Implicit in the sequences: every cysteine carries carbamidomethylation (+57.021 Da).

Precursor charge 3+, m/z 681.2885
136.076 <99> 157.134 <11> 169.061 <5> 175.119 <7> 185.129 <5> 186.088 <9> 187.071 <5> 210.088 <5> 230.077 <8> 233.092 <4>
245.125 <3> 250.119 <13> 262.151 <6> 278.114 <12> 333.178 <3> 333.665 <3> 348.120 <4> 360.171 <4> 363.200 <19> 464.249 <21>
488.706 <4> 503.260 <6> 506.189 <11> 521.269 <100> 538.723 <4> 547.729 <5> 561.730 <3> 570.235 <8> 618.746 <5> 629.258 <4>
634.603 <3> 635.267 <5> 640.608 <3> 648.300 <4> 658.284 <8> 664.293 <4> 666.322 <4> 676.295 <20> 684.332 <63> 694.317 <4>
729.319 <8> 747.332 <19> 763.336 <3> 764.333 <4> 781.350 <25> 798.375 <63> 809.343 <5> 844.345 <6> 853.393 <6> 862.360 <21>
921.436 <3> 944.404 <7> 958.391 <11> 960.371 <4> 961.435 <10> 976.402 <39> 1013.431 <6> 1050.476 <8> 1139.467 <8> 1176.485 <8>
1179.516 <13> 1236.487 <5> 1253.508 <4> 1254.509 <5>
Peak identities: 175.119 is y(1)+ +R | 262.151 is y(2)+ +S | 363.200 is y(3)+ +T | 464.249 is y(4)+ +T | 521.269 is y(5)+ +G | 684.332 is y(6)+ +Y | 798.375 is y(7)+ +N | 245.125 is y(2)-NH3+ | 503.260 is y(5)-H2O+ | 666.322 is y(6)-H2O+ | 333.665 is y(6)-H2O++ | 781.350 is y(7)-NH3+ | 157.134 is internal-LA-CO | 185.129 is internal-LA | 187.071 is internal-AD | 230.077 is internal-DN | 250.119 is internal-NY-CO | 278.114 is internal-NY | 136.076 is immonium Y
Call: SMYDGLADNYNNYGTTSR (confidence 80%) or SMYDGLADNNYNYGTTSR (confidence 5%)
These differ by one swap of neighbours.

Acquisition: The sample comes from Mus musculus. Digestion was done with trypsin. Analysis was carried out on Q Exactive.